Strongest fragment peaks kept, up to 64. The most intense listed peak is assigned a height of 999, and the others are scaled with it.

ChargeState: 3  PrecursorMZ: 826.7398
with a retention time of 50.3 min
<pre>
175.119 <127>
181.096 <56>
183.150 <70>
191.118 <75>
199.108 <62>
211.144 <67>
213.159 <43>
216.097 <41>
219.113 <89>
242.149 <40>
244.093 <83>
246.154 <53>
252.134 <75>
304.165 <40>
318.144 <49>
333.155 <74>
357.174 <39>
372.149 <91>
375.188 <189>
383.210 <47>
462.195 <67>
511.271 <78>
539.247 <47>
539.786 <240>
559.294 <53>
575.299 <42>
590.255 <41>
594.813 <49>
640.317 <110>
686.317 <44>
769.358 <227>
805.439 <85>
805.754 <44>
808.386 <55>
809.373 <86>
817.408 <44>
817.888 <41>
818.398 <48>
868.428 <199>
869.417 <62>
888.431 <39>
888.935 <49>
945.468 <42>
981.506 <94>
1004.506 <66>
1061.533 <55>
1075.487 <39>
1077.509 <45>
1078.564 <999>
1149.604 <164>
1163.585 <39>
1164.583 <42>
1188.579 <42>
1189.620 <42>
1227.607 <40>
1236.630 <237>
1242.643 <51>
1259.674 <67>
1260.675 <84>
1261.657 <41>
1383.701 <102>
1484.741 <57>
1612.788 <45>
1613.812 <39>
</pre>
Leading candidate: FANEQLYGATFSAPLVEEQHAR (prob. 99%)
PTMs: none; Molecular formula: C111H164N30O35; Precursor mass error: +0.0 ppm; Matched intensity: 69%; Protein match: Reductase flavoprotein subunit (FRAAL3038, Q0RLC3); Neutral mass: 2477.198 Da; Residues the ladder does not order: F1-A2, G8-A9
Fragment ions:
<pre>
175.119 <127> = y1+
181.096 <56> = ?
183.150 <70> = int. PL-CO
191.118 <75> = a2+
199.108 <62> = ?
211.144 <67> = int. PL
213.159 <43> = int. LV
216.097 <41> = int. NE-CO
219.113 <89> = b2+
242.149 <40> = int. QL
244.093 <83> = int. NE
246.154 <53> = y2+
252.134 <75> = ?
304.165 <40> = ?
318.144 <49> = ?
333.155 <74> = b3+
357.174 <39> = ?
372.149 <91> = int. NEQ
375.188 <189> = ?
383.210 <47> = y3+
462.195 <67> = b4+
511.271 <78> = y4+
539.247 <47> = ?
539.786 <240> = y9++
559.294 <53> = ?
575.299 <42> = y10++
590.255 <41> = b5+
594.813 <49> = ?
640.317 <110> = y5+
686.317 <44> = b6-NH3+
769.358 <227> = y6+
805.439 <85> = ?
805.754 <44> = ?
808.386 <55> = ?
809.373 <86> = ?
817.408 <44> = ?
817.888 <41> = ?
818.398 <48> = ?
868.428 <199> = y7+
869.417 <62> = ?
888.431 <39> = y16++
888.935 <49> = y16++ iso1
945.468 <42> = ?
981.506 <94> = y8+
1004.506 <66> = ?
1061.533 <55> = y9-NH3+
1075.487 <39> = ?
1077.509 <45> = b10-H2O+
1078.564 <999> = y9+
1149.604 <164> = y10+
1163.585 <39> = ?
1164.583 <42> = ?
1188.579 <42> = ?
1189.620 <42> = ?
1227.607 <40> = ?
1236.630 <237> = y11+
1242.643 <51> = ?
1259.674 <67> = ?
1260.675 <84> = ?
1261.657 <41> = ?
1383.701 <102> = y12+
1484.741 <57> = y13+
1612.788 <45> = y15+
1613.812 <39> = ?
</pre>

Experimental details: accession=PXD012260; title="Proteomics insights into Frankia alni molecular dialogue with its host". Sample: Frankia alni ACN14a. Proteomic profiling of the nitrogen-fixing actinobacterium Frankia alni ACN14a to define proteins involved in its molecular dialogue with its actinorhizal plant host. The sample: strain: ACN14a. Digestion enzyme: trypsin. Data acquired on Q Exactive.